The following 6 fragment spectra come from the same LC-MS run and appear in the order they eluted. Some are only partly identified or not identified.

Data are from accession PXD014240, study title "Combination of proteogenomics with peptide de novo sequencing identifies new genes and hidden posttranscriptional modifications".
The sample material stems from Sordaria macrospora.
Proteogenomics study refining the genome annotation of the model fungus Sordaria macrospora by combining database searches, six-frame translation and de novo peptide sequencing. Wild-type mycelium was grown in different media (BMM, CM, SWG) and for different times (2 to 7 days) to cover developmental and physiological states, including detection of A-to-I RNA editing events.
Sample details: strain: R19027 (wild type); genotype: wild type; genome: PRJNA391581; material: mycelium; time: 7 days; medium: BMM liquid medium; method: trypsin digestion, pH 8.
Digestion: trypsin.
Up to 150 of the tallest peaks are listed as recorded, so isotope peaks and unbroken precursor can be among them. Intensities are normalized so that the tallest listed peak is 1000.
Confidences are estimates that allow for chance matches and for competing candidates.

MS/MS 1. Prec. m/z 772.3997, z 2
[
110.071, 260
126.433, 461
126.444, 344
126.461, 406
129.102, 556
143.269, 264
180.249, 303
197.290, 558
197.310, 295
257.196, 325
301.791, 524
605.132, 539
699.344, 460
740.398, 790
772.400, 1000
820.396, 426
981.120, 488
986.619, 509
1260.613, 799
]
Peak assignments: 699.344: y7, 257.196: b2 +KK, 1260.613: b12, 129.102: y1-H2O, 740.398: parent-CH4SO²⁺, 772.400: parent²⁺, 110.071: immonium H
Putative IDs:
- KKVNLM[+15.9949]DASGAEHK, probability 0.60

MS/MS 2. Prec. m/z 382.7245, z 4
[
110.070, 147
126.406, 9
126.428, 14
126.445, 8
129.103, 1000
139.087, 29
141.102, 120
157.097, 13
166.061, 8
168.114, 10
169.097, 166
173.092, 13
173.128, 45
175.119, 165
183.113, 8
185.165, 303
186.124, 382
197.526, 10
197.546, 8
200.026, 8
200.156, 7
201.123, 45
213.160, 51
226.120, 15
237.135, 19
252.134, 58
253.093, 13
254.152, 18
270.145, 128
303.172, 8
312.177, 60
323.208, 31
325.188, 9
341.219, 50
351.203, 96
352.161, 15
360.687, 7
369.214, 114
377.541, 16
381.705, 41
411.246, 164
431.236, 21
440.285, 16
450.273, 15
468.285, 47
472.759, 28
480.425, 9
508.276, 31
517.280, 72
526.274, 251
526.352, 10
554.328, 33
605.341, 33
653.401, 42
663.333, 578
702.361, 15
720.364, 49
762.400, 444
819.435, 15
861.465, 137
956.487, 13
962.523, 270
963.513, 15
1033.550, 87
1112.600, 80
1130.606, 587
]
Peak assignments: 175.119: y1 +R, 312.177: y2 +H, 411.246: y3 +V, 526.274: y4 +D, 663.333: y5 +H, 762.400: y6 +V, 861.465: y7 +V, 431.236: y7²⁺, 962.523: y8 +T, 1033.550: y9 +A, 517.280: y9²⁺, 1130.606: y10 +P, 377.541: y10³⁺, 213.160: b2 +LV, 472.759: y8-H2O²⁺, 508.276: y9-H2O²⁺, 1112.600: y10-H2O, 185.165: a2, 129.103: internal VG-CO, 141.102: internal PA-CO, 157.097: internal VG, 169.097: internal PA, 173.092: internal AT, 173.128: internal TV-CO, 183.113: internal TV-H2O, 186.124: internal GK, 201.123: internal TV, 237.135: internal VH, 252.134: internal PAT-H2O, 253.093: internal HD, 270.145: internal PAT, 352.161: internal VHD, 369.214: internal PATV, 468.285: internal PATVV, 605.341: internal PATVVH, 110.070: immonium H
Putative IDs:
- LVGKPATVVHDVHR, probability 0.99
Share of listed intensity explained: 90%

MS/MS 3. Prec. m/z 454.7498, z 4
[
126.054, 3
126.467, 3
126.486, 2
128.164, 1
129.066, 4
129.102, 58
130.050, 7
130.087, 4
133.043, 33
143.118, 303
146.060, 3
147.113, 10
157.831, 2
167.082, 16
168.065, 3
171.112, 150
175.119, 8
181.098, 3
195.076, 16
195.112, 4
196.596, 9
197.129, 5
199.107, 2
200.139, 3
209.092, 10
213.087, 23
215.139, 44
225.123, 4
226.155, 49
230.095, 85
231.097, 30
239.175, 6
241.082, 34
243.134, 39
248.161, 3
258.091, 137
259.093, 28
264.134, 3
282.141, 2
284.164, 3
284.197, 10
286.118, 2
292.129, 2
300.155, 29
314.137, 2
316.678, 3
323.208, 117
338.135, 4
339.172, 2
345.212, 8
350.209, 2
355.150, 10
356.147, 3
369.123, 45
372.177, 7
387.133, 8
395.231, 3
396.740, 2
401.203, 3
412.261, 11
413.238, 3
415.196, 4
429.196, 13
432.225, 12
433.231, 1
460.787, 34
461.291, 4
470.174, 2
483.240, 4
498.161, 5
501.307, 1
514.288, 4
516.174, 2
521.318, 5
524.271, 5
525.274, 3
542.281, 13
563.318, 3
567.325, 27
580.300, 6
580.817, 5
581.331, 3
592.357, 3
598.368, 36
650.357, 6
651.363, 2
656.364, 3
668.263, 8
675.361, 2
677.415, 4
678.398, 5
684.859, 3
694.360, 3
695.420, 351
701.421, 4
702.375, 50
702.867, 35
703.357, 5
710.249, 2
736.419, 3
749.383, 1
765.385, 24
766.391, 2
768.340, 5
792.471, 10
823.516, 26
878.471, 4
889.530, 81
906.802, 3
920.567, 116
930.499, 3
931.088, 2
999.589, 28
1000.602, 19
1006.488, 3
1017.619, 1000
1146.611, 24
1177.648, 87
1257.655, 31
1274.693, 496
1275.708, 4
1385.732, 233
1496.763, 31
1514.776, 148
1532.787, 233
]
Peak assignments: 147.113: y1 +K, 248.161: y2 +T, 345.212: y3 +P, 598.368: y5 +PR, 695.420: y6 +P, 823.516: y7 +K, 412.261: y7²⁺, 920.567: y8 +P, 460.787: y8²⁺, 1017.619: y9 +P, 1177.648: y10 +C[+57.0215], 1274.693: y11 +P, 702.375: y12²⁺ +E, 1532.787: y13 +E, 171.112: b2 +IG, 284.197: b3 +L, 413.238: b4 +E, 542.281: b5 +E, 129.102: y1-H2O, 130.087: y1-NH3, 677.415: y6-H2O, 678.398: y6-NH3, 580.817: y10-NH3²⁺, 1385.732: y12-H2O, 1514.776: y13-H2O, 395.231: b4-H2O, 524.271: b5-H2O, 143.118: a2, 514.288: a5, 181.098: internal PT-H2O, 195.112: internal PP, 199.107: internal PT, 215.139: internal LE-CO, 225.123: internal LE-H2O, 226.155: internal PK, 230.095: internal PC[+57.0215]-CO, 231.097: internal EE-CO, 241.082: internal EE-H2O, 243.134: internal LE, 258.091: internal PC[+57.0215], 259.093: internal EE, 300.155: internal GLE, 323.208: internal PPK, 338.135: internal EEP-H2O, 356.147: internal EEP, 369.123: internal EPC[+57.0215]-H2O, 372.177: internal LEE, 387.133: internal EPC[+57.0215], 429.196: internal GLEE, 483.240: internal C[+57.0215]PPK, 516.174: internal EEPC[+57.0215], 133.043: immonium C(cam), 461.291: y8²⁺ 13C, 525.274: b5-H2O 13C
Putative IDs:
- IGLEEPC[+57.0215]PPKPPRPTK, probability 0.99
Share of listed intensity explained: 88%

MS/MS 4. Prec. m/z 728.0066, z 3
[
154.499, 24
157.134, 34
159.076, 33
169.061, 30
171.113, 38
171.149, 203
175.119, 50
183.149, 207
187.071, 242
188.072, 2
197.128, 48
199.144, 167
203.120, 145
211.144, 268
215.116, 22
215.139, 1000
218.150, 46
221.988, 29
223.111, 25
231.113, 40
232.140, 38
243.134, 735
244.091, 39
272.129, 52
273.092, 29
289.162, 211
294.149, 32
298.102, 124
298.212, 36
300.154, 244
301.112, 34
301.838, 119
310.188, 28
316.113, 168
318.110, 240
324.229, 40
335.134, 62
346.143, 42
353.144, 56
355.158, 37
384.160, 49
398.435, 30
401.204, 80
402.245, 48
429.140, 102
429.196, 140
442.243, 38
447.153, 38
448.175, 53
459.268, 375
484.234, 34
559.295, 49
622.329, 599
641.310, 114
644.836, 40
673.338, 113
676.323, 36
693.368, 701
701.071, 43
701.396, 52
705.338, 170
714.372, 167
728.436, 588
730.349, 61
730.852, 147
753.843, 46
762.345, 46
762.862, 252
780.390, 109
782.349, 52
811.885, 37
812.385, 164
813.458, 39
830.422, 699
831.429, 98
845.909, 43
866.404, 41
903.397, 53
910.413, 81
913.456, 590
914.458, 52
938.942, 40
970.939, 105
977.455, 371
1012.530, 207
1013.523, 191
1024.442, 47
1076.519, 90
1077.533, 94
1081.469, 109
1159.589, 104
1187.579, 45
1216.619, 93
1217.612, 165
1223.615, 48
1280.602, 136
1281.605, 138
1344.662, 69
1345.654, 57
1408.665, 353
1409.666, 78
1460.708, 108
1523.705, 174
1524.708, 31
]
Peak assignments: 175.119: y1 +R, 232.140: y2 +G, 289.162: y3 +G, 402.245: y4 +L, 459.268: y5 +G, 622.329: y6 +Y, 693.368: y7 +A, 830.422: y8 +H, 977.455: y9 +M[+15.9949], 1076.519: y10 +V, 1223.615: y11 +F, 1280.602: y12 +G, 676.323: y13²⁺ +A, 1408.665: y14 +G, 1523.705: y15 +D, 762.345: y15²⁺, 811.885: y16²⁺ +V, 243.134: b2 +LE, 300.154: b3 +G, 429.196: b4 +E, 215.116: y2-NH3, 442.243: y5-NH3, 913.456: y9-CH4SO, 1012.530: y10-CH4SO, 1216.619: y12-CH4SO, 753.843: y15-NH3²⁺, 215.139: a2, 401.204: a4, 159.076: internal EG-CO, 169.061: internal EG-H2O, 171.113: internal GL, 187.071: internal EG, 244.091: internal DGA, 298.102: internal EGE-H2O, 301.112: internal DGAG, 316.113: internal EGE, 318.110: internal GEM, 346.143: internal MVD, 447.153: internal EGEM, 188.072: internal EG 13C, 831.429: y8 13C, 914.458: y9-CH4SO 13C, 1281.605: y12 13C, 1409.666: y14 13C, 1524.708: y15 13C
Putative IDs:
- LEGEMVDGAGFVM[+15.9949]HAYGLGGR, probability 0.99
Share of listed intensity explained: 61%

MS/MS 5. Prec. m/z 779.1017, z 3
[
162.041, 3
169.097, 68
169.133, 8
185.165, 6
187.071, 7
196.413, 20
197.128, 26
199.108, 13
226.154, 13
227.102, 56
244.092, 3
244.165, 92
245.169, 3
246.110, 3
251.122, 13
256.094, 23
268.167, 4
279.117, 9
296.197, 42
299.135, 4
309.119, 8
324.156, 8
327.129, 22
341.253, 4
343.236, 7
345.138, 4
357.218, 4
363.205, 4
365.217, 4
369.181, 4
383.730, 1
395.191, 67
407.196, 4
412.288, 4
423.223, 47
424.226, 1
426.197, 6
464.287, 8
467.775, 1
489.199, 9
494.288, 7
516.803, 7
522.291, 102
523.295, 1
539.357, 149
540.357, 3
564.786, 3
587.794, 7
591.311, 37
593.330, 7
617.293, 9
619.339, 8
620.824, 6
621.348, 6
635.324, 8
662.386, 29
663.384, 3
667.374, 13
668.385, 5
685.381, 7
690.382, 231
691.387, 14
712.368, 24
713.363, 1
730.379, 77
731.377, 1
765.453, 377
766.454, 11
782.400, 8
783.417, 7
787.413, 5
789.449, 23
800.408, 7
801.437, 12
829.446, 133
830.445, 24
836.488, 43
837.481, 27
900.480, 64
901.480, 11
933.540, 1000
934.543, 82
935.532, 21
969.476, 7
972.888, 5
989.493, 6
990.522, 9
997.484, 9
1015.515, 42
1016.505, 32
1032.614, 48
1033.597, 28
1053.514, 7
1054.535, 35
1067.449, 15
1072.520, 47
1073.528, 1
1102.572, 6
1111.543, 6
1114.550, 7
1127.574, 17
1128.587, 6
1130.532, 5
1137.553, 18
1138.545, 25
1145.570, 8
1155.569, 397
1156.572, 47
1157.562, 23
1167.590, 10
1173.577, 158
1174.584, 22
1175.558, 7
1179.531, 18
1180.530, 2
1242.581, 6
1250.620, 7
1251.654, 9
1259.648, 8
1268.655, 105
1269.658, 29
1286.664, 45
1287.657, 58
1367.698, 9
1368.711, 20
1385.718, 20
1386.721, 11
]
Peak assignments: 244.165: y2 +PK, 343.236: y3 +V, 539.357: y5 +PV, 765.453: y7 +PE, 836.488: y8 +A, 933.540: y9 +P, 1032.614: y10 +V, 516.803: y10²⁺, 226.154: y2-H2O, 489.199: b4-NH3, 617.293: b5-NH3, 730.379: b6-NH3, 829.446: b7-NH3, 900.480: b8-NH3, 1015.515: b9-NH3, 1072.520: b10-NH3, 1173.577: b11-NH3, 1286.664: b12-NH3, 1385.718: b13-NH3, 363.205: a3, 169.097: internal PA, 169.133: internal VP-CO, 187.071: internal AD, 197.128: internal VP, 199.108: internal PE-CO, 227.102: internal PE, 244.092: internal ADG, 268.167: internal VPA, 296.197: internal PVV, 324.156: internal PEP, 341.253: internal KLV, 345.138: internal ADGT, 365.217: internal VPAP, 395.191: internal PAPE, 407.196: internal YDK, 423.223: internal PEPV, 522.291: internal PEPVV, 591.311: internal PAPEPV, 245.169: y2 13C, 424.226: internal PEPV 13C, 523.295: internal PEPVV 13C, 540.357: y5 13C, 731.377: b6-NH3 13C, 766.454: y7 13C, 830.445: b7-NH3 13C, 901.480: b8-NH3 13C, 934.543: y9 13C, 1073.528: b10-NH3 13C, 1174.584: b11-NH3 13C, 1287.657: b12-NH3 13C, 1386.721: b13-NH3 13C
Putative IDs:
- QVYDKLVADGTIVPAPEPVVPK, probability 0.90
Share of listed intensity explained: 66%

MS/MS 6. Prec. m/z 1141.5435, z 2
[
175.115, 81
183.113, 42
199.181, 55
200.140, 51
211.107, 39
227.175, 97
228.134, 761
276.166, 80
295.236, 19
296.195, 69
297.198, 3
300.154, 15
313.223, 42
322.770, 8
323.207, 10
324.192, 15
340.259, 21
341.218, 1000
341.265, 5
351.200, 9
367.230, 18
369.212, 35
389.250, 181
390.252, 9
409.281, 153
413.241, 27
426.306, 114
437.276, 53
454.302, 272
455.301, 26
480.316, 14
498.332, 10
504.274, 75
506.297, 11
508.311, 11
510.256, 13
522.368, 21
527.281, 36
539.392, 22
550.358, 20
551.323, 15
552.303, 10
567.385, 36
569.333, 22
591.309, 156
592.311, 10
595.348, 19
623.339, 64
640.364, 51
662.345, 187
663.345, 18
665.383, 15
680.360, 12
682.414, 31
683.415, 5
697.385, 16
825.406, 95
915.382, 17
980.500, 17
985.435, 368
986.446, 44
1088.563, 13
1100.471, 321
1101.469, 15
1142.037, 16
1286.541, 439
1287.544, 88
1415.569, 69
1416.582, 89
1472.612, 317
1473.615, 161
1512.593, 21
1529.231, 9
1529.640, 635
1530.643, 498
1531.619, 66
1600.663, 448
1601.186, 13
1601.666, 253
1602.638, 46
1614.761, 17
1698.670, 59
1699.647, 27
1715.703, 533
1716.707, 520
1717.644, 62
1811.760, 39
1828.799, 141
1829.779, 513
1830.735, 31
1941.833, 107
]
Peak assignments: 175.115: y1 +R, 276.166: y2 +T, 389.250: y3 +I, 504.274: y4 +D, 591.309: y5 +S, 662.345: y6 +A, 825.406: y7 +Y, 985.435: y8 +C[+57.0215], 1100.471: y9 +D, 1286.541: y10 +W, 1415.569: y11 +E, 1472.612: y12 +G, 1529.640: y13 +G, 1600.663: y14 +A, 1715.703: y15 +D, 1828.799: y16 +L, 1941.833: y17 +L, 228.134: b2 +LN, 341.218: b3 +L, 454.302: b4 +L, 567.385: b5 +L, 682.414: b6 +D, 1512.593: y13-NH3, 1698.670: y15-NH3, 1811.760: y16-NH3, 211.107: b2-NH3, 323.207: b3-H2O, 324.192: b3-NH3, 437.276: b4-NH3, 550.358: b5-NH3, 665.383: b6-NH3, 200.140: a2, 313.223: a3, 426.306: a4, 539.392: a5, 199.181: internal LL-CO, 227.175: internal LL, 300.154: internal LDA, 340.259: internal LLL, 413.241: internal LLDA, 341.265: internal LLL 13C, 390.252: y3 13C, 592.311: y5 13C, 663.345: y6 13C, 683.415: b6 13C, 986.446: y8 13C, 1101.469: y9 13C, 1287.544: y10 13C, 1416.582: y11 13C, 1473.615: y12 13C, 1530.643: y13 13C, 1601.666: y14 13C, 1716.707: y15 13C
Putative IDs:
- LNLLLDAGGEWDC[+57.0215]YASDITR, probability 0.99
Share of listed intensity explained: 85%